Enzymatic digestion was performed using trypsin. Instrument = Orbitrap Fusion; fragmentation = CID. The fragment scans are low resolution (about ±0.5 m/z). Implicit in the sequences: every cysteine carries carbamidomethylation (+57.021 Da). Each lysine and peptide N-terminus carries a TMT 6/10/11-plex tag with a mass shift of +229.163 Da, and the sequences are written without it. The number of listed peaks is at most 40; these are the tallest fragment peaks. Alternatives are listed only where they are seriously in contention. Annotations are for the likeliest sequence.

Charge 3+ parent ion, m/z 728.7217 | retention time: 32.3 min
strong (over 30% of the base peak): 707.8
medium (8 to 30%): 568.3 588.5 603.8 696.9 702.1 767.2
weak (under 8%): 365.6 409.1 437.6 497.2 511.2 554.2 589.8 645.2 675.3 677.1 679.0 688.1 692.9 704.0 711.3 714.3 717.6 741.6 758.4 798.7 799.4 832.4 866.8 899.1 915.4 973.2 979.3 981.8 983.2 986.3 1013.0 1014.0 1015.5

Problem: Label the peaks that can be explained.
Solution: b7(2+) = 568.3, y5 = 588.5, b8(2+) = 603.8, b9(2+) = 677.1, y7 = 832.4

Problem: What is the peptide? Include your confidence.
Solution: KAASGFNAM[Oxidation]EDAQTLR
Confidence: confident, 99%

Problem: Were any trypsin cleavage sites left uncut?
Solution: Yes; the enzyme missed 1, after K1.